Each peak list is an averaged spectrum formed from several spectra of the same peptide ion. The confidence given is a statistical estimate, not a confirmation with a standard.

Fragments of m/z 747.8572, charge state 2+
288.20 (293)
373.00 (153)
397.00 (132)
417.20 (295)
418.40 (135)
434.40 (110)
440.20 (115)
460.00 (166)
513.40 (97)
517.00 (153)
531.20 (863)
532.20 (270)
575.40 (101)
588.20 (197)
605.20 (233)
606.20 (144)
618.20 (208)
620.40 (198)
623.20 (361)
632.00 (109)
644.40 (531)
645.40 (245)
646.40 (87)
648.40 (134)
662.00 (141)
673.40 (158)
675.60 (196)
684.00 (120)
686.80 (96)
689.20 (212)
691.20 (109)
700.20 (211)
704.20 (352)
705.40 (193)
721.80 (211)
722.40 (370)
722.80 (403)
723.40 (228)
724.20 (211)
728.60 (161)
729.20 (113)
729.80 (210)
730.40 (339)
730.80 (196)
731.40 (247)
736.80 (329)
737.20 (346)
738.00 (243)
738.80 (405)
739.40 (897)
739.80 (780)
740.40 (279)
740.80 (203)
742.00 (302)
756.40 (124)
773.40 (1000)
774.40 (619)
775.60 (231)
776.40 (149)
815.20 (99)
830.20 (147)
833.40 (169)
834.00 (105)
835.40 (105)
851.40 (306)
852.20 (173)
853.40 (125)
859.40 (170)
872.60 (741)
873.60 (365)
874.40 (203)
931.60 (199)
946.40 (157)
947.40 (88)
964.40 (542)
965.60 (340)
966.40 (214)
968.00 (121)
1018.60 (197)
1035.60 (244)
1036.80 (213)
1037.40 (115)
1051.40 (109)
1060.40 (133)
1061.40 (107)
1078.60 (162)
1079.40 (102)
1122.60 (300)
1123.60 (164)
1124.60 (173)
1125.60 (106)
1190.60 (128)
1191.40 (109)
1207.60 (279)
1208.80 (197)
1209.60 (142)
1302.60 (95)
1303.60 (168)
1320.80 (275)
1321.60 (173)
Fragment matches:
ion	m/z
y6	773.40
y4	531.20
y7	872.60
y6 isotope	774.40
b9	964.40
y5	644.40
precursor-H2O^2+	738.80
b7	722.40
y7 isotope	873.60
b6	623.20
b9 isotope	965.60
b8	851.40
y9	1122.60
y3	417.20
y2	288.20
b11	1207.60
y4 isotope	532.20
y5 isotope	645.40
y8	1035.60
b6-H2O	605.20
b12-NH3	1303.60
y9 isotope	1123.60
b9-H2O	946.40
b4	373.00
y11^2+	662.00
y6-NH3	756.40
b12-H2O	1302.60
b9-H2O isotope	947.40
What it could be:
#1 GDAESYVELNELR (very strong)
Mods: none
Explained intensity: 41%

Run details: Sample origin: Danio rerio. Fragmentation method: CID. Expect fragment mass errors of up to 0.5 m/z.